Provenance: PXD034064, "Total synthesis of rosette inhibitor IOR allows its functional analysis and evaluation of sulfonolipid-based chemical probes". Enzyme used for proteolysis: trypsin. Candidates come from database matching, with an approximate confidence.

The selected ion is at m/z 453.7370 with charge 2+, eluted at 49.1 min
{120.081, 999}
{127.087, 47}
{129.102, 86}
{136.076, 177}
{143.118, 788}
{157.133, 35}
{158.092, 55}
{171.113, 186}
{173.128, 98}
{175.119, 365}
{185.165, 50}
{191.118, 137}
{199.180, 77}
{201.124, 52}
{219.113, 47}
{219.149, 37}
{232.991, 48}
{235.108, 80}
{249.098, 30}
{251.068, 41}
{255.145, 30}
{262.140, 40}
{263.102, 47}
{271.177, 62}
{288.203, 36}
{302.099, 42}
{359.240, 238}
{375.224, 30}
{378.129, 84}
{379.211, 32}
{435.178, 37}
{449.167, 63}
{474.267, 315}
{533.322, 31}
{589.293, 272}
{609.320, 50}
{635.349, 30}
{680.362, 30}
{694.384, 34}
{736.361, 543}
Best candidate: AVFDDAIR (99%)
Theoretical neutral mass: 905.4607 Da; Share of listed intensity explained: 76%; Observed mass: 905.459 Da; Residues the ladder does not order: A1-V2
Assigned peaks:
{120.081, 999} imm. F
{127.087, 47} unknown
{129.102, 86} unknown
{136.076, 177} unknown
{143.118, 788} a2
{157.133, 35} unknown
{158.092, 55} y1-NH3
{171.113, 186} b2
{173.128, 98} unknown
{175.119, 365} y1
{185.165, 50} unknown
{191.118, 137} unknown
{199.180, 77} unknown
{201.124, 52} unknown
{219.113, 47} unknown
{219.149, 37} unknown
{232.991, 48} unknown
{235.108, 80} int(FD-CO)
{249.098, 30} unknown
{251.068, 41} unknown
{255.145, 30} unknown
{262.140, 40} unknown
{263.102, 47} int(FD)
{271.177, 62} y2-NH3
{288.203, 36} y2
{302.099, 42} int(DDA)
{359.240, 238} y3
{375.224, 30} unknown
{378.129, 84} int(FDD)
{379.211, 32} unknown
{435.178, 37} unknown
{449.167, 63} int(FDDA)
{474.267, 315} y4
{533.322, 31} unknown
{589.293, 272} y5
{609.320, 50} unknown
{635.349, 30} unknown
{680.362, 30} unknown
{694.384, 34} unknown
{736.361, 543} y6